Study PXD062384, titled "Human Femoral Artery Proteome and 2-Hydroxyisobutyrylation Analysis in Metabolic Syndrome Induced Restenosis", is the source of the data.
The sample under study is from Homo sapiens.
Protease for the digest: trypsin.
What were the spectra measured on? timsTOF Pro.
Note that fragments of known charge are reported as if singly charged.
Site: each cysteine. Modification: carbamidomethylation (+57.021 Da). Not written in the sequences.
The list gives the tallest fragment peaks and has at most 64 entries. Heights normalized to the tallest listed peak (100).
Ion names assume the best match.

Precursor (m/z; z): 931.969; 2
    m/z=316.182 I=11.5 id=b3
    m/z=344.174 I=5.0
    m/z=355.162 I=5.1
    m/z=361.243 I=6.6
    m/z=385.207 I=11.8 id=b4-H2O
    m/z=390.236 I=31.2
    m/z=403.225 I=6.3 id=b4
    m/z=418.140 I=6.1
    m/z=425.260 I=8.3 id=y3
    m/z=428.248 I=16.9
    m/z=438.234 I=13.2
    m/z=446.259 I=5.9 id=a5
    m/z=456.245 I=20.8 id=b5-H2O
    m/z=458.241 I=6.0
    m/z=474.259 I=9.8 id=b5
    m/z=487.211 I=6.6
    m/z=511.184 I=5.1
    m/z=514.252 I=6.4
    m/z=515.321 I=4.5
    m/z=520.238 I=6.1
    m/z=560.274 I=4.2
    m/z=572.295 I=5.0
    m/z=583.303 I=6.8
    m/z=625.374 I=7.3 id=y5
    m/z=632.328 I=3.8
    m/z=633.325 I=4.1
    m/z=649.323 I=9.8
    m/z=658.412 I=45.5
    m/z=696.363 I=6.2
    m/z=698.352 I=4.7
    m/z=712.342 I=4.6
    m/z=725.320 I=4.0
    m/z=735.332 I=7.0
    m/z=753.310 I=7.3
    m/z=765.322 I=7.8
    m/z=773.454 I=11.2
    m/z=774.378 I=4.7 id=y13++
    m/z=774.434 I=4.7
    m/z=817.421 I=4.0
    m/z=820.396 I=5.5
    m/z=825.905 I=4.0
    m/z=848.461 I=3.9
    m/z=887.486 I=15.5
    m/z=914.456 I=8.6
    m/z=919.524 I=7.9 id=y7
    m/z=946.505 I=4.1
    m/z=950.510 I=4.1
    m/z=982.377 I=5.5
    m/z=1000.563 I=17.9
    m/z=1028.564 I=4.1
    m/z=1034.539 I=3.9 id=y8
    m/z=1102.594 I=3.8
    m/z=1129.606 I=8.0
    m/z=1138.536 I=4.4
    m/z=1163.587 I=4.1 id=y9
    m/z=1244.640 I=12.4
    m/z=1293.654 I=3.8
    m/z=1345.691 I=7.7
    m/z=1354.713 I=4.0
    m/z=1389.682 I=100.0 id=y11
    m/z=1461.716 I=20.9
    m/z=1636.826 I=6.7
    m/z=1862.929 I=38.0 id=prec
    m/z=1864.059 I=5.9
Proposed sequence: TLTSAPEEDFFSIHIR
Probability correct: 99%
PTMs: none | Molecular formula: C84H127N21O27 | Calculated monoisotopic mass: 1861.9210 Da | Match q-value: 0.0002 | Neutral mass: 1861.923 Da | Cleavage: one end was not made by the enzyme | Residues the ladder does not order: T1-T3, P6-E7, S12-I13, H14-R16